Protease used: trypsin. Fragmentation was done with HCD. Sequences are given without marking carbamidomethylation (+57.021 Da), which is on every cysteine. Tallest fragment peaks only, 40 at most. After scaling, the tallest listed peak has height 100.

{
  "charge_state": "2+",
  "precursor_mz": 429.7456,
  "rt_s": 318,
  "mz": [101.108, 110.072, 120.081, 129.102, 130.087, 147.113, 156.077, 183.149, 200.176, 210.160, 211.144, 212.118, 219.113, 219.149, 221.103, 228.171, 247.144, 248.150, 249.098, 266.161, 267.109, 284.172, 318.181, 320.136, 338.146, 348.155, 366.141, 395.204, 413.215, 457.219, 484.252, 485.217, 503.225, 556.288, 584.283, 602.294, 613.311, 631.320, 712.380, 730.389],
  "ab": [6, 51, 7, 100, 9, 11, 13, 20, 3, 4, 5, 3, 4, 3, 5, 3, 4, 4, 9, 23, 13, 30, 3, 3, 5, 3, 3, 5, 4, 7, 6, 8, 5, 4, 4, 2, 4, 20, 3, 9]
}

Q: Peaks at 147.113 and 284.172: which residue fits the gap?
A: Gap of 137.059 observed, consistent with residue mass 137.059 for histidine (H).

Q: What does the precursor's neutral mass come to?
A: 857.477 Da; that is (m/z − 1.00728) times 2.

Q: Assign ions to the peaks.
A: 147.113 [y1+] | 284.172 [y2+] | 413.215 [y3+] | 484.252 [y4+] | 631.320 [y5+] | 730.389 [y6+] | 228.171 [b2+] | 712.380 [b6+] | 129.102 [y1-H2O+] | 130.087 [y1-NH3+] | 266.161 [y2-H2O+] | 395.204 [y3-H2O+] | 613.311 [y5-H2O+] | 210.160 [b2-H2O+] | 211.144 [b2-NH3+] | 101.108 [a1+] | 200.176 [a2+] | 219.113 [int(FA)] | 219.149 [int(VF-CO)] | 247.144 [int(VF)] | 249.098 [int(EH-H2O)] | 267.109 [int(EH)] | 318.181 [int(VFA)] | 320.136 [int(AEH-H2O)] | 338.146 [int(AEH)] | 348.155 [int(FAE)] | 485.217 [int(FAEH)] | 110.072 [immonium H] | 120.081 [immonium F]

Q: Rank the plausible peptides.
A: KVFAEHK (prob. 99%)

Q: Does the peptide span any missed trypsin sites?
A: The sequence shows 1: after K1.

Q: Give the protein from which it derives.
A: Anterior gradient protein 2 homolog (Agr2, O88312), residues 89 to 95; the same sequence is also encoded elsewhere (other genes: 1).

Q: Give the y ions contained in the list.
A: y1, y2, y3, y4, y5 and y6.